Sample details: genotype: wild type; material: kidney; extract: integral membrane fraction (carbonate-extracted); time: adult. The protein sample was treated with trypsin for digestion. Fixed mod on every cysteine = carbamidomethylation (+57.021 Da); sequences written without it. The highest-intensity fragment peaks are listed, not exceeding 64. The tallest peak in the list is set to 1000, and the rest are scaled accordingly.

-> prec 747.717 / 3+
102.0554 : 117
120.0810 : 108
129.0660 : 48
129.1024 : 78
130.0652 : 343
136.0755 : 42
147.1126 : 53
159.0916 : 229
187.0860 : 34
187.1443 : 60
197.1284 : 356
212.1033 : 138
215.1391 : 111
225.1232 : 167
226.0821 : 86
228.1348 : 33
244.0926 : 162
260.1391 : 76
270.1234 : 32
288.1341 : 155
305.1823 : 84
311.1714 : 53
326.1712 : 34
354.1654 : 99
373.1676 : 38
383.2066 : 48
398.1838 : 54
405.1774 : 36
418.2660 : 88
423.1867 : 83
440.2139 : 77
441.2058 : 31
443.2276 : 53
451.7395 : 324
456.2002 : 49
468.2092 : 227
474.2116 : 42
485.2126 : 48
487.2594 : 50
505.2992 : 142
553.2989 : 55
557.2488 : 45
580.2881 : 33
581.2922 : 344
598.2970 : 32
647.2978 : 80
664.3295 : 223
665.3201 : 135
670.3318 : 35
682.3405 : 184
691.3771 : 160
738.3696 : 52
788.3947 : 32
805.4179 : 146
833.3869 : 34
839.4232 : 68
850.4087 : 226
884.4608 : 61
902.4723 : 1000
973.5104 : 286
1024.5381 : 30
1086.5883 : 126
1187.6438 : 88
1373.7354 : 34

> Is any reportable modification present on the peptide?
Yes, it carries cyclisation to pyroglutamate on the N-terminus.

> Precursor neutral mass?
By the relation M = (m/z − 1.00728) × 3, M is 2240.129 Da.

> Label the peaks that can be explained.
immonium E = 102.06, y1-H2O = 129.10, y1 = 147.11, immonium W = 159.09, internal LT-CO = 187.14, a2 = 197.13, internal PN = 212.10, internal LT = 215.14, b2 = 225.12, internal EN-H2O = 226.08, internal NL = 228.13, internal EN = 244.09, internal TW-CO = 260.14, internal TW-H2O = 270.12, internal TW = 288.13, y3 = 305.18, a3 = 326.17, b3 = 354.17, internal WW = 373.17, internal PNW = 398.18, y4 = 418.27, a4 = 440.21, y8-NH3++ = 443.23, y8++ = 451.74, internal TWW-H2O = 456.20, b4 = 468.21, internal TWW = 474.21, internal PNWS = 485.21, y9++ = 487.26, y5 = 505.30, a5 = 553.30, b5 = 581.29, internal PNWSL = 598.30, b6-H2O = 664.33, b6-NH3 = 665.32, b6 = 682.34, y6 = 691.38, y7-NH3 = 788.39, y7 = 805.42, b7-H2O = 850.41, y8-H2O = 884.46, y8 = 902.47, y9 = 973.51, y10 = 1086.59, y11 = 1187.64

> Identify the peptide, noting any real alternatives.
(pyro)-QIENLTWWTLAPNWSLGTK, probability 99%

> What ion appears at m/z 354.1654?
The peak at m/z 354.1654 is the ion b3, which here means the first 3 residues (QIE), charge 1+.

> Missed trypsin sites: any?
No.

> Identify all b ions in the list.
b2, b3, b4, b5 and b6.

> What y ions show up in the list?
y1, y3, y4, y5, y6, y7, y8, y9, y10 and y11.